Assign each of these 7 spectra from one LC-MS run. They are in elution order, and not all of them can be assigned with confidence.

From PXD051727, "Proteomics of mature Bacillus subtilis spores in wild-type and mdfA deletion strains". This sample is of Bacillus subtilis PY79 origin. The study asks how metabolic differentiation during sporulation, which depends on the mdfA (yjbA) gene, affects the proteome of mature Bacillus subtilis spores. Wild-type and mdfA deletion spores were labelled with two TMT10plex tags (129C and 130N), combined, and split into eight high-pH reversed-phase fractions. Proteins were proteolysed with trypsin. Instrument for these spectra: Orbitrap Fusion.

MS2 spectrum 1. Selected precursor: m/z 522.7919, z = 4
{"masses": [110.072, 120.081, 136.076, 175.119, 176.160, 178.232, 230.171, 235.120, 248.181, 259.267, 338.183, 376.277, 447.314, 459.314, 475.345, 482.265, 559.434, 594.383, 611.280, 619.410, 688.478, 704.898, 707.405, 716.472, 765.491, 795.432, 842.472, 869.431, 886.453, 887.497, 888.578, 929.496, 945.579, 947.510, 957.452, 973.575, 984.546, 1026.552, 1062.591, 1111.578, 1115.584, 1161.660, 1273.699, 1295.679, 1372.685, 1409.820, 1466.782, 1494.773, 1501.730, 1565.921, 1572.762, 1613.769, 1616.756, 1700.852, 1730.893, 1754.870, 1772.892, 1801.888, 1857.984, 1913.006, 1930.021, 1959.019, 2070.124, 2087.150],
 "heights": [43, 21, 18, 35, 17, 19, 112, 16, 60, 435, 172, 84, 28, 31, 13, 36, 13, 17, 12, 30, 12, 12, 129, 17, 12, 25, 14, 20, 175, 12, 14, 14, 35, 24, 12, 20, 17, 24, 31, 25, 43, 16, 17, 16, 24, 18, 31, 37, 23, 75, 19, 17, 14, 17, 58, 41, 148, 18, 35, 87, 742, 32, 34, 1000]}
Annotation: no assignments
Rank 1: no peptide assigned

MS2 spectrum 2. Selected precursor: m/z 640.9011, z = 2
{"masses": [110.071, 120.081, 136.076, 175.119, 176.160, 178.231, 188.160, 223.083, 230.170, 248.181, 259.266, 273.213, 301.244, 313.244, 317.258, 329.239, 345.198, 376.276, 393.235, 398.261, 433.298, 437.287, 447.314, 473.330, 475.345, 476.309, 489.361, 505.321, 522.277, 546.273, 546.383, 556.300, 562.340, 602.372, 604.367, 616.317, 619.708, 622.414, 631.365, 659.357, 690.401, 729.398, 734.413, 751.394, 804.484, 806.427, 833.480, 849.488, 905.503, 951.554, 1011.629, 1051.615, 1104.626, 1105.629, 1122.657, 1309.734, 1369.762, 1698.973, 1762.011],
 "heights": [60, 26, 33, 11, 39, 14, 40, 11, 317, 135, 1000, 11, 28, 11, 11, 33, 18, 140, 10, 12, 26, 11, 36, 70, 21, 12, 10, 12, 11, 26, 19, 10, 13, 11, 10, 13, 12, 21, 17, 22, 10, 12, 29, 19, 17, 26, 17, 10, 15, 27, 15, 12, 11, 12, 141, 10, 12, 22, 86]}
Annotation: 376.276 (y(1) +K[+229.1629]), 447.314 (y(2) +A), 546.383 (y(3) +V), 329.239 (b(1) +[+229.1629]-V), 476.309 (b(2) +F), 604.367 (b(3) +Q), 301.244 (a(1)), 120.081 (imm(F)), 230.170 (cleaved tag)
Rank 1: [+229.1629]-VFQEVAK[+229.1629] with an M+2 precursor
Probability correct: 0.80
Lower-ranked matches: none in contention

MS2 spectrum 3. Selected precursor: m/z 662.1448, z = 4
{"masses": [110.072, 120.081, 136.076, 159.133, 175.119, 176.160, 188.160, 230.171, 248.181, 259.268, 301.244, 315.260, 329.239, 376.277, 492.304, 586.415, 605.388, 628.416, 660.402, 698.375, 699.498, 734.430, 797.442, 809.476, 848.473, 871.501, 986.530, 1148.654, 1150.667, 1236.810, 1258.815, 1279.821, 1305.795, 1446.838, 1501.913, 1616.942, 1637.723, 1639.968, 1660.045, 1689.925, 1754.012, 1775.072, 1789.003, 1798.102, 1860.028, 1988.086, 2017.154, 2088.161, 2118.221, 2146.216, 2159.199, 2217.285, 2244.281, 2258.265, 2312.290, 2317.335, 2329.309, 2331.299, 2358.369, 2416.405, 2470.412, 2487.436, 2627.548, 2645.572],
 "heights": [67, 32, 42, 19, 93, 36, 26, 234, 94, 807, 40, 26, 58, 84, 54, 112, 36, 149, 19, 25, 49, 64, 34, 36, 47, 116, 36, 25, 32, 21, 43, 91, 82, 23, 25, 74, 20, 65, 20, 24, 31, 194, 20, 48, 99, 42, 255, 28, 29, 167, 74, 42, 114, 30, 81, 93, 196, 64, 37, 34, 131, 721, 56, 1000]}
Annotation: 175.119 (y(1) +R), 628.416 (y(5)), 871.501 (y(7) +QN[+0.9840]), 986.530 (y(8) +D), 1798.102 (y(11) +PK[+229.1629]K[+229.1629]), 2317.335 (y(15)), 329.239 (b(1) +[+229.1629]-V), 492.304 (b(2) +Y), 605.388 (b(3) +L), 734.430 (b(4) +E), 848.473 (b(5) +N), 1660.045 (b(8) +PK[+229.1629]K[+229.1629]), 1775.072 (b(9) +D), 2146.216 (b(12) +QN[+0.9840]Q), 2358.369 (b(14) +VI), 1150.667 (y(15)-NH3^2), 301.244 (a(1)), 2118.221 (a(12)), 2645.572 (parent), 136.076 (imm(Y)), 230.171 (cleaved tag)
Rank 1: [+229.1629]-VYLENPK[+229.1629]K[+229.1629]DQN[+0.9840]QVILR
Probability correct: 0.90
Lower-ranked matches: [+229.1629]-VYLENPK[+229.1629]K[+229.1629]DQ[+0.9840]NQVILR (0.05)
Precursor mass error: -0.7 ppm | Cleavages seen: 11 of 15

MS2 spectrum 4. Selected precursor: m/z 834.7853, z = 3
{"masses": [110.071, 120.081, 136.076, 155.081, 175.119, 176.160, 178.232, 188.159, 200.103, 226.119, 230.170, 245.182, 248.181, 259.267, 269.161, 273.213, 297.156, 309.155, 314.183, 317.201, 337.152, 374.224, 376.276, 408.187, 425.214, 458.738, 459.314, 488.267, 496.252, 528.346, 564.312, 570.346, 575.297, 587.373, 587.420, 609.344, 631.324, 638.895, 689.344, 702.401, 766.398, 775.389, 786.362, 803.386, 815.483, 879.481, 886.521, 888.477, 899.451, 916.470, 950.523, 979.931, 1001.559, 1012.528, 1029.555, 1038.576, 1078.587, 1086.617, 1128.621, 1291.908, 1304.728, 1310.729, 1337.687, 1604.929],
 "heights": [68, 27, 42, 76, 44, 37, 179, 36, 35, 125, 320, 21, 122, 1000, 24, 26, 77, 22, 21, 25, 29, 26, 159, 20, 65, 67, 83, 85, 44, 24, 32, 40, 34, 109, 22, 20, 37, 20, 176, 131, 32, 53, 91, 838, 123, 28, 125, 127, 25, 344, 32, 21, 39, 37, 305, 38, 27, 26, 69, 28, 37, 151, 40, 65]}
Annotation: 376.276 (y(1) +K[+229.1629]), 766.398 (y(4) +DQM[+15.9949]), 879.481 (y(5) +I), 950.523 (y(6) +A), 1078.587 (y(7) +Q), 317.201 (b(1) +[+229.1629]-S), 374.224 (b(2) +G), 488.267 (b(3) +N), 575.297 (b(4) +S), 689.344 (b(5) +N), 803.386 (b(6) +N), 916.470 (b(7) +L), 1029.555 (b(8) +L), 1128.621 (b(9) +V), 459.314 (y(2)-CH4SO), 587.373 (y(3)-CH4SO), 702.401 (y(4)-CH4SO), 815.483 (y(5)-CH4SO), 886.521 (y(6)-CH4SO), 1310.729 (y(11)-CH4SO), 786.362 (b(6)-NH3), 899.451 (b(7)-NH3), 1012.528 (b(8)-NH3), 775.389 (a(6)), 888.477 (a(7)), 1001.559 (a(8)), 200.103 (int GAA), 226.119 (int PGA), 297.156 (int PGAA), 425.214 (int PGAAQ), 496.252 (int PGAAQA), 230.170 (cleaved tag)
Rank 1: [+229.1629]-SGNSNNLLVPGAAQAIDQM[+15.9949]K[+229.1629]
Probability correct: 0.99
Lower-ranked matches: none in contention
Precursor mass error: +1.1 ppm | Cleavages seen: 14 of 19

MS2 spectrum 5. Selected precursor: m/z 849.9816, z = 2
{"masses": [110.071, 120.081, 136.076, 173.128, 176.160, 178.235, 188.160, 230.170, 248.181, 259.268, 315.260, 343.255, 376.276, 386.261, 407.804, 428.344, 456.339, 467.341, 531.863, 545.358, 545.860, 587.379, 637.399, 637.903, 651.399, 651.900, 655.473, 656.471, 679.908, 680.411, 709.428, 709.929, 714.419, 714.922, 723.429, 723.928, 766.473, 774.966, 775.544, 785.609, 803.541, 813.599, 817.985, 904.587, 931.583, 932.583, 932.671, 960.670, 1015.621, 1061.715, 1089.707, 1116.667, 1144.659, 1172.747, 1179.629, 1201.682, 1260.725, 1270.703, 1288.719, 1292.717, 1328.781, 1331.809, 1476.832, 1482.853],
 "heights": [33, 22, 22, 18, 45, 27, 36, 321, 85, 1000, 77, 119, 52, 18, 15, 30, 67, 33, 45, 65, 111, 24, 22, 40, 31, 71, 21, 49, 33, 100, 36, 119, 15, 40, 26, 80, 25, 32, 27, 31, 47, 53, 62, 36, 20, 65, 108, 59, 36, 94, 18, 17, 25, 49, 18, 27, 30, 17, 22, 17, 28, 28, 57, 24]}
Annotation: 343.255 (b(1) +[+229.1629]-L), 456.339 (b(2) +I), 813.599 (b(3) +K[+229.1629]), 960.670 (b(4) +F), 1089.707 (b(5) +E), 545.358 (b(5)^2), 1172.747 (b(6)-CH4SO), 315.260 (a(1)), 428.344 (a(2)), 785.609 (a(3)), 932.671 (a(4)), 1061.715 (a(5)), 120.081 (imm(F)), 230.170 (cleaved tag), 545.860 (b(5)^2+i)
Rank 1: [+229.1629]-LIK[+229.1629]FEM[+15.9949]EGSIG with an M+1 precursor
Probability correct: 0.50
Lower-ranked matches: none in contention

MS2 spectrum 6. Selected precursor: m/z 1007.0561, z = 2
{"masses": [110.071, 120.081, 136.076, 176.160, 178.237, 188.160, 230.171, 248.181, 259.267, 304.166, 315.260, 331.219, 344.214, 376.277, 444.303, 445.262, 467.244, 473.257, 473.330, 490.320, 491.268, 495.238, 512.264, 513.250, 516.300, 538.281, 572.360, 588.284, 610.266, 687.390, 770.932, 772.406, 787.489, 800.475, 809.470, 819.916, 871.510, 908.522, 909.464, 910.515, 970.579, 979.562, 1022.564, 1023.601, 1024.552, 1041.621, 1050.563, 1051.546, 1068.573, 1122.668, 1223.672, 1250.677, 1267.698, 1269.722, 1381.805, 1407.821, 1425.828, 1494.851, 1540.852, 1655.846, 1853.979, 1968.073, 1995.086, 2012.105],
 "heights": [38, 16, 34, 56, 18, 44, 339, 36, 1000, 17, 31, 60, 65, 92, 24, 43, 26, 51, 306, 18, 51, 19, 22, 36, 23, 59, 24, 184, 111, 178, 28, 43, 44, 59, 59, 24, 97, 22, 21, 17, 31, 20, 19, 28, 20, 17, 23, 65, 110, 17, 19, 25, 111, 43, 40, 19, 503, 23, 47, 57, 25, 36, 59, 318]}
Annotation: 376.277 (y(1) +K[+229.1629]), 473.330 (y(2) +P), 331.219 (b(1) +[+229.1629]-T), 444.303 (b(2) +L), 572.360 (b(3) +Q), 687.390 (b(4) +D), 800.475 (b(5) +I), 871.510 (b(6) +A), 970.579 (b(7) +V), 1041.621 (b(8) +A), 1023.601 (b(8)-H2O), 2012.105 (parent), 136.076 (imm(Y)), 230.171 (cleaved tag)
Rank 1: [+229.1629]-TLQDIAVAYGYDPK[+229.1629] with an M+1 precursor
Probability correct: 0.99
Lower-ranked matches: none in contention
Cleavages seen: 10 of 13

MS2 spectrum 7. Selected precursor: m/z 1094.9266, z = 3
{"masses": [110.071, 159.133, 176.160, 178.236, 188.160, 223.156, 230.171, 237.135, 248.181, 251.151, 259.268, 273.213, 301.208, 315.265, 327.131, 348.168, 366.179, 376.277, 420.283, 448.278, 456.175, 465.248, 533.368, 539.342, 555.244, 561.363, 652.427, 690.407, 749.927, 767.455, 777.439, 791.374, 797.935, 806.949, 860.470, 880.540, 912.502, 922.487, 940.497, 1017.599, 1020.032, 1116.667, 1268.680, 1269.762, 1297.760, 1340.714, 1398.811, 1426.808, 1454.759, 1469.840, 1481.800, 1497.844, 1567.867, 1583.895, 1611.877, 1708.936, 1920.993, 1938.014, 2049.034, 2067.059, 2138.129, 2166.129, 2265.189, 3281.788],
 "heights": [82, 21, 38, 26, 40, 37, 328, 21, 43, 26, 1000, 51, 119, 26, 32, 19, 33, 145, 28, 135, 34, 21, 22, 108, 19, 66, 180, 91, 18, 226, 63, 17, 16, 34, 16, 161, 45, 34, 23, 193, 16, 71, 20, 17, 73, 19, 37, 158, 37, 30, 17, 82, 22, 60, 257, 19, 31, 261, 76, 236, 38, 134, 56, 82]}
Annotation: 376.277 (y(1) +K[+229.1629]), 539.342 (y(2) +Y), 652.427 (y(3) +L), 767.455 (y(4) +D), 880.540 (y(5) +I), 1017.599 (y(6) +H), 1116.667 (y(7) +V), 301.208 (b(1) +[+229.1629]-A), 448.278 (b(2) +F), 561.363 (b(3) +I), 690.407 (b(4) +E), 777.439 (b(5) +S), 940.497 (b(6) +Y), 1297.760 (b(7) +K[+229.1629]), 1426.808 (b(8) +E), 1497.844 (b(9) +A), 1611.877 (b(10) +N), 1708.936 (b(11) +P), 1938.014 (b(13) +ND), 2067.059 (b(14) +E), 2166.129 (b(15) +V), 2265.189 (b(16) +V), 922.487 (b(6)-H2O), 797.935 (b(10)-NH3^2), 1920.993 (b(13)-NH3), 2049.034 (b(14)-H2O), 273.213 (a(1)), 420.283 (a(2)), 533.368 (a(3)), 912.502 (a(6)), 1269.762 (a(7)), 1398.811 (a(8)), 1469.840 (a(9)), 1583.895 (a(10)), 2138.129 (a(15)), 3281.788 (parent), 223.156 (int HI-CO), 237.135 (int VH), 251.151 (int HI), 327.131 (int PND), 366.179 (int HID), 456.175 (int PNDE), 465.248 (int EVVH), 555.244 (int PNDEV), 110.071 (imm(H)), 230.171 (cleaved tag)
Rank 1: [+229.1629]-AFIESYK[+229.1629]EANPNDEVVHIDLYK[+229.1629] with an M+1 precursor
Probability correct: 0.99
Lower-ranked matches: none in contention
Cleavages seen: 20 of 21